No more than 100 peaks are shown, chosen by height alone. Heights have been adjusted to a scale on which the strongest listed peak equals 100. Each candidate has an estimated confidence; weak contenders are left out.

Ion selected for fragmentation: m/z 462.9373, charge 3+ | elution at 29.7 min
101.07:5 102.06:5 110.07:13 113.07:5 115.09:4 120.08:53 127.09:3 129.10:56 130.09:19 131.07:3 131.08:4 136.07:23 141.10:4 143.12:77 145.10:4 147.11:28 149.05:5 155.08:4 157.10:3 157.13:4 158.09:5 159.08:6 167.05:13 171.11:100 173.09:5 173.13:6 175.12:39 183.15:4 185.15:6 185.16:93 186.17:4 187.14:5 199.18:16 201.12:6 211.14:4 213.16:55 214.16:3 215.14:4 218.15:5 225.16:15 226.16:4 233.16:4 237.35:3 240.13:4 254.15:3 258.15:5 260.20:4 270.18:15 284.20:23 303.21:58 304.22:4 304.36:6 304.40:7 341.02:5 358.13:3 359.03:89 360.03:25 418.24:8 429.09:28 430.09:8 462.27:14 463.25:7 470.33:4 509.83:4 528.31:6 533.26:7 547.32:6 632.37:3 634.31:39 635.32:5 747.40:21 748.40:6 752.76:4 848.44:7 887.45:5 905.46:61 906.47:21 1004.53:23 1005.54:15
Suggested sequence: VAVLVGTITDDKR
Posterior probability: 99%
Modified residues: none
Formula: C60H107N17O20
Monoisotopic mass: 1385.7878 Da
Mass error: +1.6 ppm
Backbone bonds with an ion: 11 of 12
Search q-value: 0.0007
Residues whose order the peaks leave open: V1-A2
Peak annotations:
* 171.11 = b2
* 143.12 = a2
* 905.46 = y8
* 303.21 = y2
* 175.12 = y1
* 634.31 = y5
* 1004.53 = y9
* 284.20 = int AVL
* 906.47 = y8 isotope
* 747.40 = y6
* 270.18 = b3
* 418.24 = y3
* 848.44 = y7
* 533.26 = y4
* 748.40 = y6 isotope
* 258.15 = int VGT
* 635.32 = y5 isotope
* 887.45 = y8-H2O
* 158.09 = y1-NH3
* 304.22 = y2 isotope
* 240.13 = int VGT-H2O

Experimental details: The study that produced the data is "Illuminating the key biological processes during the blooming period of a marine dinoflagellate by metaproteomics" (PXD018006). Material from Prorocentrum donghaiense was analysed. Metaproteomic comparison of field-collected cells of the bloom-forming marine dinoflagellate Prorocentrum donghaiense at non-bloom, mid-bloom and late-bloom stages, asking how high biomass growth is sustained under low CO2 and inorganic nutrients. The deposited runs appear to be high-pH fractions of peptide samples. Peptides were generated by digestion with trypsin. Recorded with HCD fragmentation (instrument: Q Exactive HF).